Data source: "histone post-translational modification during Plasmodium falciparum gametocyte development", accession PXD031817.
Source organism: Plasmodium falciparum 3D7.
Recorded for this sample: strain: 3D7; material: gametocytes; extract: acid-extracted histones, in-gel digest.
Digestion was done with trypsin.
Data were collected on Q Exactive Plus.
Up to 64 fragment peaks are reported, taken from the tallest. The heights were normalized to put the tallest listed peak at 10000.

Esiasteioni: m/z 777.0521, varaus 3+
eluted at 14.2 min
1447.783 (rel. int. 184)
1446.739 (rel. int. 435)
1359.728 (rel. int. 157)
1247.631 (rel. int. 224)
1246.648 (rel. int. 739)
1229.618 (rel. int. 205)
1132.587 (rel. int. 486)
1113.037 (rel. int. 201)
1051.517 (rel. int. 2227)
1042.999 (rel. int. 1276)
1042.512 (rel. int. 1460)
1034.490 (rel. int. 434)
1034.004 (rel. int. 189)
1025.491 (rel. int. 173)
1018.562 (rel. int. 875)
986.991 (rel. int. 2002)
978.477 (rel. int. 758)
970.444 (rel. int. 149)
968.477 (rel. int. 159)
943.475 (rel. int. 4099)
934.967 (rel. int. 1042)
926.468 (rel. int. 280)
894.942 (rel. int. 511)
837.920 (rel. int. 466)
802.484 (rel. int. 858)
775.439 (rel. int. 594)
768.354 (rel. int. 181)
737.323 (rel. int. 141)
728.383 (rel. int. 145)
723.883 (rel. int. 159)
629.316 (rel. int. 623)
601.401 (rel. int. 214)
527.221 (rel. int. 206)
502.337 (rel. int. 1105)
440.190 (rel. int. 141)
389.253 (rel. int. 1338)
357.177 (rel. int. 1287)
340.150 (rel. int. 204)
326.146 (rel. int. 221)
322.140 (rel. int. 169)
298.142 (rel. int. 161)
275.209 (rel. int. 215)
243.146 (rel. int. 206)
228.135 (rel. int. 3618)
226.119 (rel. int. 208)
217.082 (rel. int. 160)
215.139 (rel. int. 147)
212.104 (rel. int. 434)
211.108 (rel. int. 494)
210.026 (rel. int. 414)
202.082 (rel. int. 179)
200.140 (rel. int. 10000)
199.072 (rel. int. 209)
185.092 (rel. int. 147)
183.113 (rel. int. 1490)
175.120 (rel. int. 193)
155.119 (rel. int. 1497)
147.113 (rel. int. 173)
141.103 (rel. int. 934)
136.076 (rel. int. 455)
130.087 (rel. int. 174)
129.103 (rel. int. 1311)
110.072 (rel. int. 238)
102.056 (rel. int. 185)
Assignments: y1 at 147.113, y2 at 275.209, y3 at 389.253, y4 at 502.337, y5 at 601.401, y7 at 802.484, y9 at 1018.562, y10 at 1132.587, y11 at 1246.648, y12 at 1359.728, y13 at 1446.739, y13 2+ at 723.883, y15 2+ at 837.920, y16 2+ at 894.942, y17 2+ at 943.475, y18 2+ at 986.991, y19 2+ at 1051.517, b2 at 228.135, b3 at 357.177, y1-H2O at 129.103, y1-NH3 at 130.087, y11-NH3 at 1229.618, y17-NH3 2+ at 934.967, y18-NH3 2+ at 978.477, y19-H2O 2+ at 1042.512, y19-NH3 2+ at 1042.999, b2-NH3 at 211.108, b3-NH3 at 340.150, a2 at 200.140, int SP at 185.092, int ES-H2O at 199.072, int NS at 202.082, int PN at 212.104, int ES at 217.082, int NK at 243.146, int PNN at 326.146, int PNNN at 440.190, int PNNNS at 527.221, immonium E at 102.056
Proposed peptide: NIESPNNNSLNNSESNVINKK
Posterior probability: 99%
Monoisotopic mass: 2328.1306 Da | Error: +1.7 ppm | Explained intensity: 81% | Protein's organism: Plasmodium falciparum